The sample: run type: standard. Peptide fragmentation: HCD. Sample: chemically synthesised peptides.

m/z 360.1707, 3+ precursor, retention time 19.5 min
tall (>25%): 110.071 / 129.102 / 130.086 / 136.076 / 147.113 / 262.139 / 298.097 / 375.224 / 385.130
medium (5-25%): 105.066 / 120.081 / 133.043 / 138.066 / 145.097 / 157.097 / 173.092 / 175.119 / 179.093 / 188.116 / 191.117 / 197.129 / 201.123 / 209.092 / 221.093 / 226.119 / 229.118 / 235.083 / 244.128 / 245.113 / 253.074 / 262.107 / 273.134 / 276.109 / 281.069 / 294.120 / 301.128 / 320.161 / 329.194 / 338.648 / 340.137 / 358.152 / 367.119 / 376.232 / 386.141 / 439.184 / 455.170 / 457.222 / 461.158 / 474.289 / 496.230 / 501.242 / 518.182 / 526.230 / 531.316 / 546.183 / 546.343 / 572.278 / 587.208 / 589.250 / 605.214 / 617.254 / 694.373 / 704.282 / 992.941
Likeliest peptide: SC[Carbamidomethyl]HYGVIDK
Confidence in the match: 0.99
Modifications: carbamidomethylation on C2
Measured neutral mass: 1077.490 Da
Residues whose order the peaks leave open: C2-H3
Annotated peaks:
  110.071 immonium H
  129.102 y1-H2O
  130.086 y1-NH3
  133.043 immonium C(cam)
  136.076 immonium Y
  147.113 y1
  157.097 internal GV
  188.116 y3²⁺
  201.123 internal ID-CO
  221.093 internal YG
  229.118 internal ID
  244.128 y2-H2O
  245.113 y2-NH3
  262.139 y2
  273.134 internal HY-CO
  298.097 internal C[Carbamidomethyl]H
  301.128 internal HY
  320.161 internal YGV
  358.152 internal HYG
  367.119 b3-H2O
  375.224 y3
  385.130 b3
  457.222 internal HYGV
  461.158 internal C[Carbamidomethyl]HY
  474.289 y4
  496.230 y8²⁺
  518.182 internal C[Carbamidomethyl]HYG
  531.316 y5
  587.208 b5-H2O
  605.214 b5
  694.373 y6
  704.282 b6